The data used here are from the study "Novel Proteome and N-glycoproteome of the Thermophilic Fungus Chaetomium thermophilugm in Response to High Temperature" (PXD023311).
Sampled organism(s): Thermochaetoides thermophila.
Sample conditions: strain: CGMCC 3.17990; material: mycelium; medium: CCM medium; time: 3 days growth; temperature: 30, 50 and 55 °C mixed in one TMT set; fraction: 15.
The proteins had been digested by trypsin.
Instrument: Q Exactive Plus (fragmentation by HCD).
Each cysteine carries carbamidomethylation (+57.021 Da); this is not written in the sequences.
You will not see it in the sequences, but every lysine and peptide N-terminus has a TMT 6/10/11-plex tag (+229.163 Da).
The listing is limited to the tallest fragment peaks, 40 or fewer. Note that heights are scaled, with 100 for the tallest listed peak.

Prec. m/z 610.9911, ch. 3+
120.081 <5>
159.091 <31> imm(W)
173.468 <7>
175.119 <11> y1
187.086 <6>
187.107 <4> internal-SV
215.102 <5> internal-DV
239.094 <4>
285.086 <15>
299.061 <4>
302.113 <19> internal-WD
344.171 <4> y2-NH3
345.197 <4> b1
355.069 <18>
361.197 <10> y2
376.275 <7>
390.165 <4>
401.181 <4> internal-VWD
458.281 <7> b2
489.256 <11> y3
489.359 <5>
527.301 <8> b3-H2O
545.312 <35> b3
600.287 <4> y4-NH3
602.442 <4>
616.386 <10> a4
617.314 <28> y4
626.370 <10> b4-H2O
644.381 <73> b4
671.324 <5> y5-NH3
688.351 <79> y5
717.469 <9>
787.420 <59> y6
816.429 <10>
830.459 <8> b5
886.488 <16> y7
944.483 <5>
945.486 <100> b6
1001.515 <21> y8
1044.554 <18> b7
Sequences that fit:
1) DLSVWDVVAQQWR 99%
Formula: C81[13C]4H128N21[15N]O23; Monoisotopic mass: 1829.9627 Da; Matched intensity: 85%; Bonds covered: 12 of 12; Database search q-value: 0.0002; From protein: Beta-glucosidase cel3A (CTHT_0046670, G0S9P9); Protein positions: 790-802